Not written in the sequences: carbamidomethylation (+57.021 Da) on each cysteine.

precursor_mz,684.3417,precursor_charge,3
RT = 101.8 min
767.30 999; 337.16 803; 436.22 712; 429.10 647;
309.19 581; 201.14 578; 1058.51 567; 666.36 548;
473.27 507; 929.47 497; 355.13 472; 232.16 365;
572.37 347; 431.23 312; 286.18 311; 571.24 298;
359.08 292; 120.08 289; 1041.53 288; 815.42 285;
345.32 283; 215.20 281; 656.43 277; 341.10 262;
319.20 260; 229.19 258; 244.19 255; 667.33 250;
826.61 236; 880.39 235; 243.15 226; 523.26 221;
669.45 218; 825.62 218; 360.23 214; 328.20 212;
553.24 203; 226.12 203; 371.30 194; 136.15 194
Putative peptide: (+42.01)-FFVSEDIIENENVQLGR
Probability correct: 90%
PTMs: acetylation on the N-terminus
Chemical formula: C91H139N23O31
Theoretical neutral mass: 2050.0007 Da
Error: +1.2 ppm
Cleavages seen: 12 of 16
Observed mass: 2050.003 Da
Residues the ladder does not order: F1-F2, E5-D6, E11-N12, G16-R17
Peaks accounted for:
232.16 y(2)
345.32 y(3)
473.27 y(4)
572.37 y(5)
815.42 y(7)
929.47 y(8)
1058.51 y(9)
337.16 b(2)
436.22 b(3)
523.26 b(4)
767.30 b(6)
880.39 b(7)
215.20 y(2)-NH3
328.20 y(3)-NH3
669.45 y(6)-NH3
1041.53 y(9)-NH3
319.20 b(2)-H2O
309.19 a(2)
553.24 b(9)-H2O++ or b(9)-NH3++
120.08 immonium F

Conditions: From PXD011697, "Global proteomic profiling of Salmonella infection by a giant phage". Source species: Salmonella phage SPN3US. The digest was prepared with trypsin. The mass spectrometer was Orbitrap Fusion Lumos. Expect fragment mass errors of up to 0.5 m/z.